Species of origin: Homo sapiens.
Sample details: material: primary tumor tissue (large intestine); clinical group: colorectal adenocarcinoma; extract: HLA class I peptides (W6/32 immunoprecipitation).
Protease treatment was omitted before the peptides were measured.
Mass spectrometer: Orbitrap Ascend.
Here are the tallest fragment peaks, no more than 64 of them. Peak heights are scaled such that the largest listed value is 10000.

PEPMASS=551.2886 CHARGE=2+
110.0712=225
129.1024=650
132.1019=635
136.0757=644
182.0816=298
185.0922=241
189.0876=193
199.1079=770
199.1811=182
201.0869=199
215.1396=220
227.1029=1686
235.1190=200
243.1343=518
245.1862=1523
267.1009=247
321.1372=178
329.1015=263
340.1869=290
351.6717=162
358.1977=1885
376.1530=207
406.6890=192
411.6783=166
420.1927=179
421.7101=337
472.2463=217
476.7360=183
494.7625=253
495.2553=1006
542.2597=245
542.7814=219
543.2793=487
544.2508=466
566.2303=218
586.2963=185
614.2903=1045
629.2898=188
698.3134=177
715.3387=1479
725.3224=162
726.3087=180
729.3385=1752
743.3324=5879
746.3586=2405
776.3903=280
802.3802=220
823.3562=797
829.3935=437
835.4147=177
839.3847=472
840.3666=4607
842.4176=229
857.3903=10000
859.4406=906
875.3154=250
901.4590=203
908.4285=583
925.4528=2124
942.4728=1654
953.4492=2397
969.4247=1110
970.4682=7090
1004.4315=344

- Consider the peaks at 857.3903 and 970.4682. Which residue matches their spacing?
  Peak-to-peak difference 113.0779; matches leucine or isoleucine (L/I), residue mass 113.0841.

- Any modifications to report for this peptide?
  No, none to report.

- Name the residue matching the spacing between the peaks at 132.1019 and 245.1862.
  Spacing 113.0843 -> leucine or isoleucine (L/I), residue mass 113.0841.

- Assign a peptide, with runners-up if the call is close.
  1. KYHDNAQLI (good, 95%)

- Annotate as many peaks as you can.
  immonium H: 110.07
y1: 132.10
immonium Y: 136.08
y2: 245.19
b5-NH3++: 321.14
b7-H2O++: 420.19
b8-H2O++: 476.74
b4: 544.25
b6: 729.34
a7: 829.39
b7-H2O: 839.38
b7-NH3: 840.37
b7: 857.39
a8: 942.47
b8-NH3: 953.45
b8: 970.47

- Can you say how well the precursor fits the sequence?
  The deviation from the calculated m/z of 551.2880 is +1.1 ppm.